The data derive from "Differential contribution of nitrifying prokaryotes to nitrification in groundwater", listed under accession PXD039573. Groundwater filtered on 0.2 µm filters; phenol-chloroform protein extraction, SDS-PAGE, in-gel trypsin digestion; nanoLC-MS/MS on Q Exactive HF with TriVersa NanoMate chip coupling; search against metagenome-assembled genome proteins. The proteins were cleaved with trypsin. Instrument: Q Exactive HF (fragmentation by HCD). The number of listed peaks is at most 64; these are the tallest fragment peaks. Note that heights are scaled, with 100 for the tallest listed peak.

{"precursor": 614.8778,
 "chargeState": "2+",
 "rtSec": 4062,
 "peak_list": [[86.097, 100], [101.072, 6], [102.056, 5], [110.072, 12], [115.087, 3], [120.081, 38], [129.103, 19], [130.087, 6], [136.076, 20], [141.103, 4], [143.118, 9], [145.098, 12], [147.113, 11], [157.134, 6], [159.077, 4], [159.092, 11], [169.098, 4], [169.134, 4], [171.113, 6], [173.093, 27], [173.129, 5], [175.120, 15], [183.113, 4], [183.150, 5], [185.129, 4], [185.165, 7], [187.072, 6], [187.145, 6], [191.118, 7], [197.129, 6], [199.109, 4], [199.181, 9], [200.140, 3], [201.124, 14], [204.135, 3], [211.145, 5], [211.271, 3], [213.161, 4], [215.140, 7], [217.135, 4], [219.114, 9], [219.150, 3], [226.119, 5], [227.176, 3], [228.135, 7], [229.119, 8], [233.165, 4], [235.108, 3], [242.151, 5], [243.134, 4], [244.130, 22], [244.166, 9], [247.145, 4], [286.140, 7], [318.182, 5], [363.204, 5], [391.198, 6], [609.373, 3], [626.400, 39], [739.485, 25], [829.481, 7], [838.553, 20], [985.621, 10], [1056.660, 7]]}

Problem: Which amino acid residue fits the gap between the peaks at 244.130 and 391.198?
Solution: The gap is 147.068, which matches phenylalanine (F), residue mass 147.068.

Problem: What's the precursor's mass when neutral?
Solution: Neutral mass: 1227.741 Da; formula: (m/z − 1.00728) × 2.

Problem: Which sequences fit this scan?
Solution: TAAFVLPILQR - 99%

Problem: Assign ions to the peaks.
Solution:
- imm(L/I), 86.10
- imm(Q), 101.07
- imm(F), 120.08
- a2, 145.10
- b2, 173.09
- y1, 175.12
- internal LP-CO, 183.15
- internal VL-CO, 185.17
- internal AF-CO, 191.12
- internal IL-CO, 199.18
- internal LP, 211.15
- internal VL, 213.16
- internal AF, 219.11
- internal FV-CO, 219.15
- b3-H2O, 226.12
- internal IL, 227.18
- internal LQ, 242.15
- b3, 244.13
- internal FV, 247.15
- internal AFV, 318.18
- a4, 363.20
- b4, 391.20
- y5-NH3, 609.37
- y5, 626.40
- y6, 739.49
- y7, 838.55
- y8, 985.62
- y9, 1056.66

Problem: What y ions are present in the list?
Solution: y1, y5, y6, y7, y8 and y9.

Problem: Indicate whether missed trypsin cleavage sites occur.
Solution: No site was missed.

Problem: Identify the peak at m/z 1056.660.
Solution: At m/z 1056.660 the ion is y9, which denotes the last 9 residues (AFVLPILQR), charge 1+.